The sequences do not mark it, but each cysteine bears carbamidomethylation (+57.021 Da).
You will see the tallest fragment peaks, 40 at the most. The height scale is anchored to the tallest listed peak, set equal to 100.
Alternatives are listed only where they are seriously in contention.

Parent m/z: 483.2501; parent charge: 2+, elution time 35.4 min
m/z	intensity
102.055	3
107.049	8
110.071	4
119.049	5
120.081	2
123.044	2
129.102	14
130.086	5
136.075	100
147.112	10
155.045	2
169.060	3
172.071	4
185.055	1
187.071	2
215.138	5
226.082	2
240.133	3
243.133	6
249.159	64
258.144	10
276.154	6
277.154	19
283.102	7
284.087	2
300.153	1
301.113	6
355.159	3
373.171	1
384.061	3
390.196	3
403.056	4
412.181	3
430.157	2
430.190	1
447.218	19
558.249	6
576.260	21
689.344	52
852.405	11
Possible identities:
1. LYIEGNEK | 85%
2. LYLEGNEK | 10%
The sequence fits with Ile and with Leu.
Calculated mass: 964.4866 Da; Error: -0.9 ppm; Share of listed intensity explained: 90%; Bonds covered: 7 of 7; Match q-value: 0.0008; Measured neutral mass: 964.486 Da; Specificity: one end was not made by the enzyme; Residues the ladder does not order: none
Matched peaks for the first candidate:
102.055	3	imm. E
107.049	8	unassigned
110.071	4	unassigned
119.049	5	unassigned
120.081	2	unassigned
123.044	2	unassigned
129.102	14	y1-H2O+
130.086	5	y1-NH3+
136.075	100	imm. Y
147.112	10	y1+
155.045	2	unassigned
169.060	3	EG-H2O internal
172.071	4	GN internal
185.055	1	unassigned
187.071	2	EG internal
215.138	5	IE-CO internal
226.082	2	unassigned
240.133	3	unassigned
243.133	6	IE internal
249.159	64	a2+
258.144	10	y2-H2O+
276.154	6	y2+
277.154	19	b2+
283.102	7	EGN-H2O internal
284.087	2	unassigned
300.153	1	IEG internal
301.113	6	EGN internal
355.159	3	unassigned
373.171	1	y3-NH3+
384.061	3	unassigned
390.196	3	y3+
403.056	4	unassigned
412.181	3	unassigned
430.157	2	EGNE internal
430.190	1	y4-NH3+
447.218	19	y4+
558.249	6	y5-H2O+
576.260	21	y5+
689.344	52	y6+
852.405	11	y7+

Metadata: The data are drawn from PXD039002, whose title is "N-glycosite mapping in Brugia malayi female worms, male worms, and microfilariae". Sample origin: Brugia malayi. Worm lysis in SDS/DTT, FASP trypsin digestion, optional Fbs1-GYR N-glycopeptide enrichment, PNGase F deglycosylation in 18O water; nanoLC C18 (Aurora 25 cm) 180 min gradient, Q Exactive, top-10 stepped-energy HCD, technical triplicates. Sample details: material: whole worms; time: adult female; treatment: PNGase F deglycosylation in 18O water; extract: total tryptic peptides (no enrichment). Proteins were proteolysed with trypsin. How were the spectra acquired? On Q Exactive, using HCD.